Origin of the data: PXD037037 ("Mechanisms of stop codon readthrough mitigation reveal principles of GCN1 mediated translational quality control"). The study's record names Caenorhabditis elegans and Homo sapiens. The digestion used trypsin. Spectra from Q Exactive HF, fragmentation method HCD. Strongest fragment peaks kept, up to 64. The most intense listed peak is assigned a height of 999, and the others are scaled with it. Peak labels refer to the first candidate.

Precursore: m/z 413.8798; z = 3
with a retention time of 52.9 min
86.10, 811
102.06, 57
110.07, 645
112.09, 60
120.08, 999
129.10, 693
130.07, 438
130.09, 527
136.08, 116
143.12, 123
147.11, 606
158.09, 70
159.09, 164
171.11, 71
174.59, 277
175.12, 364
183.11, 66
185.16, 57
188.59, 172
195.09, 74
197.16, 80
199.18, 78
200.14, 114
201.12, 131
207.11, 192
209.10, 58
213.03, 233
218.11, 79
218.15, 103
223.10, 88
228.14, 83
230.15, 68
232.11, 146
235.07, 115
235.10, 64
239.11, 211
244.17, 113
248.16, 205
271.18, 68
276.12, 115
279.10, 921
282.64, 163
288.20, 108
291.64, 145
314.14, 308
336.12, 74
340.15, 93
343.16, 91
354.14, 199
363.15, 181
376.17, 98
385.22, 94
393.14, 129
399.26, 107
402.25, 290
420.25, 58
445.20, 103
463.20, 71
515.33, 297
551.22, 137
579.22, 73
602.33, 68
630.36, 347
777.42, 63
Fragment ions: 175.12 y1 | 288.20 y2 | 402.25 y3 | 515.33 y4 | 630.36 y5 | 777.42 y6 | 239.11 b2 | 376.17 b3 | 188.59 b3++ | 463.20 b4 | 232.11 b4++ | 363.15 b6++ | 158.09 y1-NH3 | 271.18 y2-NH3 | 385.22 y3-NH3 | 445.20 b4-H2O | 223.10 b4-H2O++ | 354.14 b6-H2O++ | 200.14 internal-IN-CO | 228.14 internal-IN | 86.10 immonium L/I | 110.07 immonium H | 112.09 immonium R-NH3 | 120.08 immonium F
Putative peptide: HTHSFDINIR
Posterior probability: 99%
Modifications: none
Error: +1.6 ppm
Matched intensity: 44%
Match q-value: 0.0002
Neutral mass: 1238.618 Da